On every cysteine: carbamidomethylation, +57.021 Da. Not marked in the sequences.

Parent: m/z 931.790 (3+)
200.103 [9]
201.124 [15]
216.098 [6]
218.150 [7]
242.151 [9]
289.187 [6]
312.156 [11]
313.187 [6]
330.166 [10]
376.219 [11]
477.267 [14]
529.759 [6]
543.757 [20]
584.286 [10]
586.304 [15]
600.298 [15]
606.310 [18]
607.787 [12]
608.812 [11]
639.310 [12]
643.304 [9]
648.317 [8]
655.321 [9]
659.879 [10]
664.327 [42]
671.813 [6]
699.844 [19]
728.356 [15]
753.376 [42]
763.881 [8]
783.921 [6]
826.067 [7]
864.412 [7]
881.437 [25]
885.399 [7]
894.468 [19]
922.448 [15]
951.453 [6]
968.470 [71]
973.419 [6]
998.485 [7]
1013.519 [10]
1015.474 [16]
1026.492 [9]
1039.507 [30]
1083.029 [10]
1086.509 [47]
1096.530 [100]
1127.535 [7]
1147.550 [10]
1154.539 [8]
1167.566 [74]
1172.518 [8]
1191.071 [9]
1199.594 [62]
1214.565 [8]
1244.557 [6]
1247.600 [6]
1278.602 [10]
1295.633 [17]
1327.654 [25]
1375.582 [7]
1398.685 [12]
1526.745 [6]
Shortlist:
* [Carbamyl]-QKLSELDDRADALQAGASQFETSAAK (confidence 90%)
Chemical formula: C116H189N35O45
Monoisotopic mass: 2792.3577 Da
Bonds covered: 18 of 25
Order taken from the database: Q1-K2, D7-A10, D11-L13, A25-K26
Marked peaks: 218.150 -> y2, 289.187 -> y3, 376.219 -> y4, 477.267 -> y5, 606.310 -> y6, 753.376 -> y7, 881.437 -> y8, 968.470 -> y9, 1039.507 -> y10, 1096.530 -> y11, 1167.566 -> y12, 584.286 -> y12^2+, 1295.633 -> y13, 648.317 -> y13^2+, 1026.492 -> y20^2+, 1083.029 -> y21^2+, 1147.550 -> y22^2+, 1191.071 -> y23^2+, 1247.600 -> y24^2+, 1199.594 -> b10, 201.124 -> y2-NH3, 864.412 -> y8-NH3, 1278.602 -> y13-NH3, 639.310 -> y13-H2O^2+, 200.103 -> internal QA, 216.098 -> internal SQ, 242.151 -> internal LQ, 312.156 -> internal LSE-H2O, 313.187 -> internal ALQ, 330.166 -> internal LSE

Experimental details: Sample origin: Homo sapiens. Sample conditions: material: glioblastoma cell line cells. Fragmented by HCD.